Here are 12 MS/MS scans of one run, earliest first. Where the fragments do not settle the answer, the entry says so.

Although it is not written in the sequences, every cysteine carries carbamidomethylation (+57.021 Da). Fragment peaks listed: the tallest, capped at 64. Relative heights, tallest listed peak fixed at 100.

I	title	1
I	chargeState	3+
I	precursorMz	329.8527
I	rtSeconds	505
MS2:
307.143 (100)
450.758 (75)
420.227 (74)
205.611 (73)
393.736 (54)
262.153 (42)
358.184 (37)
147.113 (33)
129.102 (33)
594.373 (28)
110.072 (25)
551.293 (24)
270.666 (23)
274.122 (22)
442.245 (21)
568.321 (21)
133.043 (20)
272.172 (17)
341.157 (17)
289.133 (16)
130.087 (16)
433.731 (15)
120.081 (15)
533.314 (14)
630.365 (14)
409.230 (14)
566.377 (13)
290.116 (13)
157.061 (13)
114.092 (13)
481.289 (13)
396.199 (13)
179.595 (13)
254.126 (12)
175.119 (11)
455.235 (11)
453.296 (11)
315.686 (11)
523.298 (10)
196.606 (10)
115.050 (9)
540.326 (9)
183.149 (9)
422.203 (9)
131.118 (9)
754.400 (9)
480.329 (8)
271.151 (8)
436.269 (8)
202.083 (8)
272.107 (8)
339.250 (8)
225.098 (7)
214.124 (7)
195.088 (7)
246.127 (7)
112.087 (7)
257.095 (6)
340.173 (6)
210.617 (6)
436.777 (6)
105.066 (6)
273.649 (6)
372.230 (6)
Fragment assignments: y1 +K = 147.113; y2 +C = 307.143; y3 +I = 420.227; y3²⁺ = 210.617; y4 +I = 533.314; y5 +P = 630.365; y5²⁺ = 315.686; y6²⁺ +R = 393.736; y7²⁺ +N = 450.758; b2 +SN = 202.083; b3 +R = 358.184; b3²⁺ = 179.595; b4 +P = 455.235; b5 +I = 568.321; y1-H2O = 129.102; y1-NH3 = 130.087; y2-H2O = 289.133; y2-NH3 = 290.116; y7-NH3²⁺ = 442.245; b3-H2O = 340.173; b3-NH3 = 341.157; b5-NH3 = 551.293; a5 = 540.326; int(IC-CO) = 246.127; int(NR) = 271.151; int(IC) = 274.122; int(RPII) = 480.329; int(NRPI) = 481.289; immonium R-NH3 = 112.087; immonium C(cam) = 133.043
Candidate sequences:
- SNRPIICK	0.99
Error: +3.2 ppm; Protein: Zinc finger and BTB domain-containing protein 8B (ZBTB8B, Q8NAP8); Taxon: Homo sapiens

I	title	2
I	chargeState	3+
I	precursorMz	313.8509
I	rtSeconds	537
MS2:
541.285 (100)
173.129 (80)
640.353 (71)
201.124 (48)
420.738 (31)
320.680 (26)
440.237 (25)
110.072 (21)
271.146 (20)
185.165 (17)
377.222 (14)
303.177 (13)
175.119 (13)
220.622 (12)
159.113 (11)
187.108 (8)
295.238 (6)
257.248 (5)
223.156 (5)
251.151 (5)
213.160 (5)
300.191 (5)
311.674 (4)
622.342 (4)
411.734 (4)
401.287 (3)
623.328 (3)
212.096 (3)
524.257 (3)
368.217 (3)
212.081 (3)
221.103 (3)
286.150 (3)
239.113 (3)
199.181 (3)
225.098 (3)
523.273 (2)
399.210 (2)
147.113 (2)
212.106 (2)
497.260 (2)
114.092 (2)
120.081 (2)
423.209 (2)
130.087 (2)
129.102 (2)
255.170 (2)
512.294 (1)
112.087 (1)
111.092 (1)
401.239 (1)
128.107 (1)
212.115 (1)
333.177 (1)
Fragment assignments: y1 +R = 175.119; y2 +Q = 303.177; y3 +H = 440.237; y3²⁺ = 220.622; y4 +T = 541.285; y4²⁺ = 271.146; y5 +V = 640.353; y5²⁺ = 320.680; y6²⁺ +L = 377.222; y7²⁺ +S = 420.738; b2 +VS = 187.108; b3 +L = 300.191; y2-NH3 = 286.150; y3-NH3 = 423.209; y3-NH3²⁺ = 212.106; y4-H2O = 523.273; y4-NH3 = 524.257; y5-H2O = 622.342; y5-NH3 = 623.328; y5-H2O²⁺ = 311.674; y6-H2O²⁺ = 368.217; y7-H2O²⁺ = 411.734; a2 = 159.113; int(SL-CO) = 173.129; int(LV-CO) = 185.165; int(SL) = 201.124; int(LV) = 213.160; int(TH-H2O) = 221.103; int(TH) = 239.113; int(SLVT) = 401.239; immonium H = 110.072; immonium R-NH3 = 112.087
Candidate sequences:
- VSLVTHQR	0.55
- SVLVTHQR	0.45
The evidence is split between these peptides.

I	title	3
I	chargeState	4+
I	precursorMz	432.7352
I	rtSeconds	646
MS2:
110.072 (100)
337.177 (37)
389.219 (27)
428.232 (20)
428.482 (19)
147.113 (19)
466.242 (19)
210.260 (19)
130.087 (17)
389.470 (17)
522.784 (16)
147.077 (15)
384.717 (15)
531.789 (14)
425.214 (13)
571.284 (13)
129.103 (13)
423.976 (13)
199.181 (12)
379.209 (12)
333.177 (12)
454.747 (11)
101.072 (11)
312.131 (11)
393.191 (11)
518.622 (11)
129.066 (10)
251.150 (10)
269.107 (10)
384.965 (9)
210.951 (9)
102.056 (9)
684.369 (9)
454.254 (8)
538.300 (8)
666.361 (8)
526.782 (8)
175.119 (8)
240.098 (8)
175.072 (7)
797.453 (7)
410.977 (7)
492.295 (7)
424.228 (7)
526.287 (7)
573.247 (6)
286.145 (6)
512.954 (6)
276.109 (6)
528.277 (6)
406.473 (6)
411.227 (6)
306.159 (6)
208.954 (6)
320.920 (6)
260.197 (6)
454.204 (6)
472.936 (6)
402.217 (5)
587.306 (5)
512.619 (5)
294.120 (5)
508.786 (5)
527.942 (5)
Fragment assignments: y1 +K = 147.113; y3 +GE = 333.177; y5 +HT = 571.284; y5²⁺ = 286.145; y6 +I = 684.369; y7 +I = 797.453; y9²⁺ +HQ = 531.789; y12³⁺ +LIQ = 472.936; y13³⁺ +H = 518.622; y13⁴⁺ = 389.219; y14⁴⁺ +S = 410.977; b2 +SS = 175.072; b3 +H = 312.131; b4 +L = 425.214; b5 +I = 538.300; b6 +Q = 666.361; b8²⁺ +HQ = 466.242; b9²⁺ +I = 522.784; b14³⁺ = 527.942; y1-H2O = 129.103; y1-NH3 = 130.087; y8-H2O²⁺ = 454.254; y8-NH3²⁺ = 454.747; y10-NH3²⁺ = 587.306; b3-H2O = 294.120; a2 = 147.077; p-H2O⁴⁺ = 428.232; p-NH3⁴⁺ = 428.482; int(HL) = 251.150; int(IQH) = 379.209; int(HLIQ) = 492.295; immonium Q = 101.072; immonium E = 102.056; immonium H = 110.072; y13⁴⁺ iso1 = 389.470; y14⁴⁺ iso1 = 411.227; b14³⁺ iso1 = 528.277
Candidate sequences:
- SSHLIQHQIIHTGEK	0.99
Error: +0.1 ppm; Protein: Transcriptional repressor RHIT (ZNF205, O95201); Taxon: Homo sapiens

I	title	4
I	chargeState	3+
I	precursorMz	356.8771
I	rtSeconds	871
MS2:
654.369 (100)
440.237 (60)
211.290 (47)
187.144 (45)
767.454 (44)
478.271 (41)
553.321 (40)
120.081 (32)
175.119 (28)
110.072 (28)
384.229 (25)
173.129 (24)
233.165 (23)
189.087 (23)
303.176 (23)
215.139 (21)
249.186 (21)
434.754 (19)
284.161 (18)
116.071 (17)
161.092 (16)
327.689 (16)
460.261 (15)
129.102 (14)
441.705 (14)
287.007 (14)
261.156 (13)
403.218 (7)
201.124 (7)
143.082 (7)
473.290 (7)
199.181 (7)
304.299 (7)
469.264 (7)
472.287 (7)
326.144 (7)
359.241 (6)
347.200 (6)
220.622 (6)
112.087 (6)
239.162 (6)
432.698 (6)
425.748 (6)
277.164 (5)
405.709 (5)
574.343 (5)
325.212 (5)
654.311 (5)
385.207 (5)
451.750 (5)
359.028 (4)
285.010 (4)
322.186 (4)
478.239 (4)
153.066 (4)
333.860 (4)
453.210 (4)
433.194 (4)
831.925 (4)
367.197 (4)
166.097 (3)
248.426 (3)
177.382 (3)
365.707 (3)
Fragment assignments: y1 +R = 175.119; y2 +Q = 303.176; y3 +H = 440.237; y3²⁺ = 220.622; y4 +L = 553.321; y4²⁺ = 277.164; y5 +T = 654.369; y5²⁺ = 327.689; y6 +L = 767.454; y6²⁺ = 384.229; y7²⁺ +T = 434.754; y8²⁺ +S = 478.271; b2 +IS = 201.124; y7-H2O²⁺ = 425.748; y8-H2O²⁺ = 469.264; b3-H2O = 284.161; a2 = 173.129; int(ST-CO) = 161.092; int(TL-CO) = 187.144; int(ST) = 189.087; int(TL) = 215.139; int(STLT) = 403.218; immonium H = 110.072; immonium R-NH3 = 112.087
Candidate sequences:
- ISTLTLHQR	0.99
Error: +0.7 ppm; Protein: Zinc finger protein 470 (ZNF470, Q6ECI4); Taxon: Homo sapiens

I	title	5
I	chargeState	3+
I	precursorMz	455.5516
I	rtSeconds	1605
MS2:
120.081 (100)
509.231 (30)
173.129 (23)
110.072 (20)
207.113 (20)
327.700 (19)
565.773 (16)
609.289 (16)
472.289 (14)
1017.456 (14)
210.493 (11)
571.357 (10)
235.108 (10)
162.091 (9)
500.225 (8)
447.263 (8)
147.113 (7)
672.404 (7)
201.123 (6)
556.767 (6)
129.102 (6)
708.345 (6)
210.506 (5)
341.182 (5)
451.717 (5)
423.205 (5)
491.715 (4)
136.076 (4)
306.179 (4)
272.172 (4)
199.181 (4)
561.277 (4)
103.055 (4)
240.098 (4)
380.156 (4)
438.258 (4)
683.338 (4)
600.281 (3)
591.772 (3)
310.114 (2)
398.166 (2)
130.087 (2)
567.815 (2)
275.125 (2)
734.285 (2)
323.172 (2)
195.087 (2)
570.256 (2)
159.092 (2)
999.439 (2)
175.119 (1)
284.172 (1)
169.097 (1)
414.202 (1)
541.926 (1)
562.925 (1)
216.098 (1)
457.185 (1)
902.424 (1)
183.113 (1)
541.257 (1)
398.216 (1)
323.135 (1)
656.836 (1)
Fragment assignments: y1 +K = 147.113; y2 +H = 284.172; y3 +N = 398.216; y4 +Y = 561.277; y5 +F = 708.345; y6²⁺ +H = 423.205; y7 +G = 902.424; y7²⁺ = 451.717; y8 +N[Deamidated] = 1017.456; y8²⁺ = 509.231; y9²⁺ +I = 565.773; y10²⁺ +S = 609.289; b2 +FS = 235.108; y1-H2O = 129.102; y1-NH3 = 130.087; y10-H2O²⁺ = 600.281; a2 = 207.113; int(SI-CO) = 173.129; int(SI-H2O) = 183.113; int(GH) = 195.087; int(SI) = 201.123; int(N[Deamidated]GH) = 310.114; int(N[Deamidated]GHF) = 457.185; immonium H = 110.072; immonium F = 120.081; immonium Y = 136.076
Candidate sequences:
- FSIN[Deamidated]GHFYNHK	0.99
Error: +1.5 ppm

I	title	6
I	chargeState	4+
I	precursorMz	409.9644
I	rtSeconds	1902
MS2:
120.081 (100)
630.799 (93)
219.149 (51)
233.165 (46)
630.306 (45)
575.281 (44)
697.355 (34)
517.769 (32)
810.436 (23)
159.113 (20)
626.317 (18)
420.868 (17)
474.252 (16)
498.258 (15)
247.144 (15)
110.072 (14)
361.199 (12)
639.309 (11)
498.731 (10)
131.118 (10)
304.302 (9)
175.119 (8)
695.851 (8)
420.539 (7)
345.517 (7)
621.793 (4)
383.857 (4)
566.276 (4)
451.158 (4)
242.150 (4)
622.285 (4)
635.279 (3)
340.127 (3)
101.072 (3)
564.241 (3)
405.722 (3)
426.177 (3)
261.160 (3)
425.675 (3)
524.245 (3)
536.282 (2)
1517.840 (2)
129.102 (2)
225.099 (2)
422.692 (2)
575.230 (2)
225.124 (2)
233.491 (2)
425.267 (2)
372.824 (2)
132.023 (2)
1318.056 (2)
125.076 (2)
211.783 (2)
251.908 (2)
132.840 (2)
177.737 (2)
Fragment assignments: y1 +R = 175.119; y2 +W = 361.199; y3 +H = 498.258; y4 +Q = 626.317; y5 +A = 697.355; y6 +L = 810.436; y6²⁺ = 405.722; y7²⁺ +H = 474.252; y8²⁺ +S = 517.769; y8³⁺ = 345.517; y9²⁺ +N[Deamidated] = 575.281; y9³⁺ = 383.857; y10²⁺ +Q = 639.309; y11²⁺ +I = 695.851; b2 +VF = 247.144; y9-H2O²⁺ = 566.276; y10-NH3²⁺ = 630.799; a2 = 219.149; int(SH) = 225.099; int(FI-CO) = 233.165; int(IQ) = 242.150; int(FI) = 261.160; int(N[Deamidated]SH) = 340.127; immonium Q = 101.072; immonium H = 110.072; immonium F = 120.081
Candidate sequences:
- VFIQN[Deamidated]SHLAQHWR	0.98
Error: +0.9 ppm; Protein: Zinc finger protein 480 (ZNF480, Q8WV37); Taxon: Homo sapiens

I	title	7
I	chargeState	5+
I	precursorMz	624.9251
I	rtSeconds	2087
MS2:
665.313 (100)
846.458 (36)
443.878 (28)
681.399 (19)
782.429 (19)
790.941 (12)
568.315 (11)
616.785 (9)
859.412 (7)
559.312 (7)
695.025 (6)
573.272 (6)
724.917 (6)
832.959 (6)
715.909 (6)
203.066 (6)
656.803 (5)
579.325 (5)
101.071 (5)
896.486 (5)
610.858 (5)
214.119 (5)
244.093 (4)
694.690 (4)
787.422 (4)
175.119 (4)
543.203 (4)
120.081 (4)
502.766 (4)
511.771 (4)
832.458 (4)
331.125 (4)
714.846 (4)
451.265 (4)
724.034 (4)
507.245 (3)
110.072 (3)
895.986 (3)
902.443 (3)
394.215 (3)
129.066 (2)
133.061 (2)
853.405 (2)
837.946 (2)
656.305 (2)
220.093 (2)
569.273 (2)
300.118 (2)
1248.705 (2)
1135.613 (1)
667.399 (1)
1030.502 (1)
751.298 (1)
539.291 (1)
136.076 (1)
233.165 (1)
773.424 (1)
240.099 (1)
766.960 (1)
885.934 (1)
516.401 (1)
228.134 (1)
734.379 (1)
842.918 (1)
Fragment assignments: y1 +R = 175.119; y3 +YL = 451.265; y4 +Q = 579.325; y6 +AH = 787.422; y6²⁺ = 394.215; y7 +D = 902.443; y8 +Q = 1030.502; y9²⁺ +D = 573.272; y10²⁺ +S = 616.785; y11²⁺ +P = 665.313; y11³⁺ = 443.878; y12²⁺ +V = 714.846; b9²⁺ = 511.771; b10 +I = 1135.613; b10²⁺ = 568.315; b11 +I = 1248.705; b12²⁺ +I = 681.399; b13²⁺ +S = 724.917; b14²⁺ +D = 782.429; b15²⁺ +Q = 846.458; b16²⁺ +V = 895.986; y8-NH3²⁺ = 507.245; y11-H2O²⁺ = 656.305; y11-NH3²⁺ = 656.803; b9-H2O²⁺ = 502.766; b10-H2O²⁺ = 559.312; b13-H2O²⁺ = 715.909; b14-H2O²⁺ = 773.424; b15-NH3²⁺ = 837.946; int(SD) = 203.066; int(QV) = 228.134; int(DQ) = 244.093; int(PSD) = 300.118; int(SDQ) = 331.125; int(PSDQD) = 543.203; immonium Q = 101.071; immonium H = 110.072; immonium Y = 136.076; b16²⁺ iso1 = 896.486
Candidate sequences:
- RTTPLQTHSIIISDQVPSDQDAHQYLR via the M+1 peak	0.90
Protein: Testis-specific Y-encoded-like protein 1 (TSPYL1, Q9H0U9); Taxon: Homo sapiens

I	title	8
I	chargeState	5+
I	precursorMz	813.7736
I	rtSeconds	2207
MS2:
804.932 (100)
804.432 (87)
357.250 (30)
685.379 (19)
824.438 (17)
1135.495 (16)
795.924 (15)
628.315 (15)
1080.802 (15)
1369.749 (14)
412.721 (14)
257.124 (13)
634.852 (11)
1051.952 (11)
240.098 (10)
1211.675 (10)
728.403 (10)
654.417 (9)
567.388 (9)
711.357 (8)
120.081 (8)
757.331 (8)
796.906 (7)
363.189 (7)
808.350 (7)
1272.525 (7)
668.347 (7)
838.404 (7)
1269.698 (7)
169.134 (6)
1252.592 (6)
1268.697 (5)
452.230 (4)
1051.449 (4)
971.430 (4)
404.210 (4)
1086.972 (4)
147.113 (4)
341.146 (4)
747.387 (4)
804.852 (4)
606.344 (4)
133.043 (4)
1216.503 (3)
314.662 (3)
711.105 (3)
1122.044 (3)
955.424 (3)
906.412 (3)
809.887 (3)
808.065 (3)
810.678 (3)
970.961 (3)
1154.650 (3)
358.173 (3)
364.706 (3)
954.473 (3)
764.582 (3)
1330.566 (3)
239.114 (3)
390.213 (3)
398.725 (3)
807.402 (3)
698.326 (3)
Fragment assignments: y1 +K = 147.113; y15²⁺ = 971.430; y16²⁺ +C = 1051.449; y17²⁺ +A = 1086.972; y18²⁺ +P = 1135.495; y18³⁺ = 757.331; y19³⁺ +C = 810.678; y20²⁺ +N = 1272.525; y27³⁺ = 1080.802; b5 = 628.315; b5²⁺ = 314.662; b6²⁺ +P = 363.189; b7 +V = 824.438; b7²⁺ = 412.721; b7-NH3 = 807.402; b7-NH3²⁺ = 404.210; immonium C(cam) = 133.043; y16²⁺ iso1 = 1051.952
Candidate sequences:
- SRQQQPVPNSDAVLNCPACMTTLCLDCQRHESYK via the M+1 peak	0.85
- SRQQQPVPN[Deamidated]SDAVLNCPACMTTLCLDCQRHESYK	0.05
The extra dalton could be deamidation or an isotope peak.
Protein: E2F-associated phosphoprotein (EAPP, Q56P03); Taxon: Homo sapiens

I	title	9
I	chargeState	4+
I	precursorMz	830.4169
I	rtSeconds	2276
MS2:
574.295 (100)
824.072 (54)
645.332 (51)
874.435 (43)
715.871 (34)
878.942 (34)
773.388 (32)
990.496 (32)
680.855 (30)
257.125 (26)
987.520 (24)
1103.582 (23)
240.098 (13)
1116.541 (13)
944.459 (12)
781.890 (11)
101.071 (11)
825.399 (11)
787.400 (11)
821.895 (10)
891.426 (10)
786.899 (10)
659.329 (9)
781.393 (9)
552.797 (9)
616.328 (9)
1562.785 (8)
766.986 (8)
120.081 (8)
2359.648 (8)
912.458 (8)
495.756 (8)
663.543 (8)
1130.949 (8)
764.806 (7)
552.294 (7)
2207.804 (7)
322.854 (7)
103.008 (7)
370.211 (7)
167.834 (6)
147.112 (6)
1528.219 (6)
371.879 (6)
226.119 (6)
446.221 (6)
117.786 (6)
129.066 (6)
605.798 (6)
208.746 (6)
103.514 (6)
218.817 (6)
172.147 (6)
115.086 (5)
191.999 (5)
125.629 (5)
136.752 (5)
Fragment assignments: y5 = 574.295; y6 +A = 645.332; y7 +Q = 773.388; y8 +T = 874.435; y9 +I = 987.520; y15²⁺ = 786.899; y17²⁺ +PS = 878.942; y18²⁺ +M = 944.459; b8 = 891.426; b8²⁺ = 446.221; b9 +V = 990.496; b9²⁺ = 495.756; b10 +I = 1103.582; b10²⁺ = 552.294; b11²⁺ +Q = 616.328; b13²⁺ +QA = 715.871; b14²⁺ +M = 781.393; b21²⁺ = 1116.541; y16-NH3²⁺ = 821.895; int(PQ) = 226.119; int(QQ) = 257.125; immonium Q = 101.071; b10²⁺ iso1 = 552.797; b14²⁺ iso1 = 781.890; y15²⁺ iso1 = 787.400
Candidate sequences:
- LPNHDTNVVIQQAMPSPQSSSVITQAPSTNR via the M+1 peak	0.85
Protein: Cyclic AMP-responsive element-binding protein 5 (CREB5, Q02930); Taxon: Homo sapiens

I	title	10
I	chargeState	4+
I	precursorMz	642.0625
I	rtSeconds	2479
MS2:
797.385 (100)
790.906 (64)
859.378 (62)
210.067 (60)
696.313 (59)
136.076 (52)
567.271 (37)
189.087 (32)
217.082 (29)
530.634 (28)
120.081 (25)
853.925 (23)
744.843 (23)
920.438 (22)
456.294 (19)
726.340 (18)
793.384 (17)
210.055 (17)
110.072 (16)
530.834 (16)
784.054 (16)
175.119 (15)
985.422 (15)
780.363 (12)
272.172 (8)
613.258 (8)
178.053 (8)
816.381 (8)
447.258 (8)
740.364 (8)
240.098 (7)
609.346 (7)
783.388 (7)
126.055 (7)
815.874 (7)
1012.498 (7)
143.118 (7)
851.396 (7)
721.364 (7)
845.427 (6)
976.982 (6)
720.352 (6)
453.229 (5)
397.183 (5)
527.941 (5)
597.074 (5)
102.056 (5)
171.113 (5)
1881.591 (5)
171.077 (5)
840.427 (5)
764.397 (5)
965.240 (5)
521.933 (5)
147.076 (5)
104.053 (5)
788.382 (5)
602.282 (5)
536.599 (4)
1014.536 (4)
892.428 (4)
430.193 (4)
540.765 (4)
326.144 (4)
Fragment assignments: y1 +R = 175.119; y3 +FM = 453.229; y4 +N = 567.271; y5 +E = 696.313; y6 +Y = 859.378; y6²⁺ = 430.193; y12²⁺ = 790.906; y15²⁺ +GSD = 920.438; y16²⁺ +I = 976.982; y17²⁺ +A = 1012.498; b2 +SE = 217.082; b6 = 613.258; b7 +I = 726.340; b10 +GSD = 985.422; b14²⁺ = 740.364; b15²⁺ +N = 797.385; b16²⁺ +I = 853.925; b15-H2O²⁺ = 788.382; a2 = 189.087; int(IG-CO) = 143.118; int(IG) = 171.113; int(STH) = 326.144; int(STHA) = 397.183; int(PLRQN) = 609.346; immonium E = 102.056; immonium M = 104.053; immonium H = 110.072; immonium F = 120.081; immonium Y = 136.076
Candidate sequences:
- SESTHAIGSDPLRQNIYENFMR	0.99
Error: +5.1 ppm; Protein: Rho guanine nucleotide exchange factor TIAM2 (TIAM2, Q8IVF5); Taxon: Homo sapiens

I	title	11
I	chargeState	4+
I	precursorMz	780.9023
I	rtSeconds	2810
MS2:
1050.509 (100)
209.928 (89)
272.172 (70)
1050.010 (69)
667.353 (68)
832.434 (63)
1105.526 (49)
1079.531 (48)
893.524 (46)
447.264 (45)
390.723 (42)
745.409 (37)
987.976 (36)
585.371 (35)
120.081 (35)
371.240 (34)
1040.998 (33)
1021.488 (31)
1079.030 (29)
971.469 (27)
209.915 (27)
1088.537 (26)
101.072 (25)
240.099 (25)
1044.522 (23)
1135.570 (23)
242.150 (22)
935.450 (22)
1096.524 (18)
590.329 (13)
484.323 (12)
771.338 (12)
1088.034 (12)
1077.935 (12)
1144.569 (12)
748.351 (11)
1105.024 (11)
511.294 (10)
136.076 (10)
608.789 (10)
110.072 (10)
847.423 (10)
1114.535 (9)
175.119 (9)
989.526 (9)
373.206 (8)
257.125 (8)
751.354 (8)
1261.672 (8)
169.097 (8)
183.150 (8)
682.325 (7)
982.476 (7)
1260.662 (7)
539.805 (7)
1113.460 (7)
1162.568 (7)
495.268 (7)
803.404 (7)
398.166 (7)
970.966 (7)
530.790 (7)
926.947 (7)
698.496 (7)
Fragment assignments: y1 +R = 175.119; y2 +P = 272.172; y3 +V = 371.240; y4 +L = 484.323; y5 +T = 585.371; y6 +C = 745.409; y6²⁺ = 373.206; y7 +S = 832.434; y11 = 1260.662; y16²⁺ = 935.450; y17²⁺ +A = 970.966; y18²⁺ +T = 1021.488; y19²⁺ +G = 1050.010; b7 = 667.353; b8²⁺ +L = 390.723; b9 +L = 893.524; b9²⁺ = 447.264; b10²⁺ +Q = 511.294; b11²⁺ +G = 539.805; b12²⁺ +T = 590.329; b19²⁺ = 987.976; b20²⁺ +L = 1044.522; b21²⁺ +S = 1088.034; b22²⁺ +L = 1144.569; y16-NH3²⁺ = 926.947; y19-H2O²⁺ = 1040.998; y20-H2O²⁺ = 1105.024; y20-NH3²⁺ = 1105.526; b16-H2O²⁺ = 803.404; b21-H2O²⁺ = 1079.030; b21-NH3²⁺ = 1079.531; b22-H2O²⁺ = 1135.570; int(PA) = 169.097; int(LQ) = 242.150; immonium Q = 101.072; immonium H = 110.072; y17²⁺ iso1 = 971.469; y19²⁺ iso1 = 1050.509; b21²⁺ iso1 = 1088.537; y11 iso1 = 1261.672
Candidate sequences:
- RPGTSPALLQGTAEEDHVDLSLSCTLVPR via the M+1 peak	0.90
Protein: Cyclin-dependent kinase inhibitor 1 (CDKN1A, P38936); Taxon: Homo sapiens

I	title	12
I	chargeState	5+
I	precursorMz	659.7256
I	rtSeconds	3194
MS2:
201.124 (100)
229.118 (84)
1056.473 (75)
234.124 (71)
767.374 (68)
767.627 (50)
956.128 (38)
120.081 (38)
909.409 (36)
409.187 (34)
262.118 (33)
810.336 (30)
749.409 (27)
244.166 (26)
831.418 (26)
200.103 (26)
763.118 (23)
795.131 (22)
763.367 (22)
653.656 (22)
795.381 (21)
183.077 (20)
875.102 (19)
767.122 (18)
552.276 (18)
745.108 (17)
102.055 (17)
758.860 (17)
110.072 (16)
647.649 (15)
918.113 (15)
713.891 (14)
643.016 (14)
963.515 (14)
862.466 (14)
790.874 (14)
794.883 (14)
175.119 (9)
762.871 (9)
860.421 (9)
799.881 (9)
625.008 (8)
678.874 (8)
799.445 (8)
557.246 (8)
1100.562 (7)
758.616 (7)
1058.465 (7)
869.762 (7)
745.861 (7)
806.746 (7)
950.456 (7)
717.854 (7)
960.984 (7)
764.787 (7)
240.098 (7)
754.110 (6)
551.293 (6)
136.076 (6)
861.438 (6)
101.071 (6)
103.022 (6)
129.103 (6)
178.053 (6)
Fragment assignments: y2 +PK = 244.166; y7 = 862.466; y8 +T = 963.515; y9 +H = 1100.562; y13²⁺ = 713.891; y14²⁺ +A = 749.409; y22³⁺ = 831.418; y23³⁺ +M = 875.102; y24³⁺ +E = 918.113; y25³⁺ +N = 956.128; b2 +VE = 229.118; y1-H2O = 129.103; a2 = 201.124; immonium Q = 101.071; immonium E = 102.055; immonium H = 110.072; immonium F = 120.081; immonium Y = 136.076
Candidate sequences:
- VEAQNEMGQHIHCYVAALAAHTTFLEQPK via the M+1 peak	0.90
Protein: Tumor protein p53-inducible nuclear protein 1 (TP53INP1, Q96A56); Taxon: Homo sapiens

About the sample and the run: The biological material was derived from Homo sapiens. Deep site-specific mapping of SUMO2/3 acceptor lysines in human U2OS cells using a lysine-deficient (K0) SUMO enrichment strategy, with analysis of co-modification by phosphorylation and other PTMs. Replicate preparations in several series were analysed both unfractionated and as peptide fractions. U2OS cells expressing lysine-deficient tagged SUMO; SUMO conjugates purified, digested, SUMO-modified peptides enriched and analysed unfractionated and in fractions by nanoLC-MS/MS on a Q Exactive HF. Experimental condition: strain: U2OS; material: cells; method: Q Exactive HF; fraction: F5. Proteolysis was carried out with trypsin. The experiment used HCD for fragmentation.